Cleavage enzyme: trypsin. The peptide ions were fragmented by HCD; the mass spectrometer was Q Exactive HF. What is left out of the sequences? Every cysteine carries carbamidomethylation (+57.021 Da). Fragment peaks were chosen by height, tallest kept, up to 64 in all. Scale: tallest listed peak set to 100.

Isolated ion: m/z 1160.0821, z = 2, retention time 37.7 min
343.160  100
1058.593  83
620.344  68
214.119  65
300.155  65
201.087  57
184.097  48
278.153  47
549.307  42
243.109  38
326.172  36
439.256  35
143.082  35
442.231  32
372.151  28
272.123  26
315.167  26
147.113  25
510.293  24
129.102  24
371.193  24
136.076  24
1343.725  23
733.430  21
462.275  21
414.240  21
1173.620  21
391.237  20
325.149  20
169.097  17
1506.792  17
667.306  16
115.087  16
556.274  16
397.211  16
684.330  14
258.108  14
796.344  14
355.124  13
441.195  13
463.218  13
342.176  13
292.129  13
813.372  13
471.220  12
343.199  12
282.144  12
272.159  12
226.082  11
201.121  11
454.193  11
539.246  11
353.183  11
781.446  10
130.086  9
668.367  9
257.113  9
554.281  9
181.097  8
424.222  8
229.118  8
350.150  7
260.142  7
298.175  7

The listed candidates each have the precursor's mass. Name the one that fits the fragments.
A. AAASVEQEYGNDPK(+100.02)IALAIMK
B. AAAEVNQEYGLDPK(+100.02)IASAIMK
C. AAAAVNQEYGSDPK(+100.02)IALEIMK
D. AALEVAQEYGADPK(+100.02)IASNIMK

B: AAAEVNQEYGLDPK(+100.02)IASAIMK.

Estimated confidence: 99%
Peak identities: 115.087 -> a2, 129.102 -> y1-18, 130.086 -> y1-17, 136.076 -> Y immonium, 143.082 -> b2, 147.113 -> y1, 201.087 -> internal-AE, 214.119 -> b3, 229.118 -> internal-EV, 243.109 -> internal-NQ, 258.108 -> internal-QE, 260.142 -> y2-18, 272.123 -> internal-AAE, 272.159 -> internal-IAS, 278.153 -> y2, 282.144 -> internal-AEV-18, 298.175 -> internal-PK(+100.02)-28, 300.155 -> internal-AEV, 315.167 -> a4, 325.149 -> b4-18, 326.172 -> internal-PK(+100.02), 342.176 -> internal-VNQ, 343.160 -> b4, 343.199 -> internal-IASA, 371.193 -> internal-AAEV, 372.151 -> internal-NQE, 391.237 -> y3, 424.222 -> b5-18, 439.256 -> internal-PK(+100.02)I, 441.195 -> internal-DPK(+100.02), 442.231 -> b5, 462.275 -> y4, 463.218 -> internal-EYGL, 471.220 -> internal-EVNQ, 510.293 -> internal-PK(+100.02)IA, 539.246 -> b6-17, 549.307 -> y5, 554.281 -> internal-LDPK(+100.02), 556.274 -> b6, 620.344 -> y6, 667.306 -> b7-17, 684.330 -> b7, 733.430 -> y7, 796.344 -> b8-17, 813.372 -> b8, 1058.593 -> y9, 1173.620 -> y10, 1343.725 -> y12, 1506.792 -> y13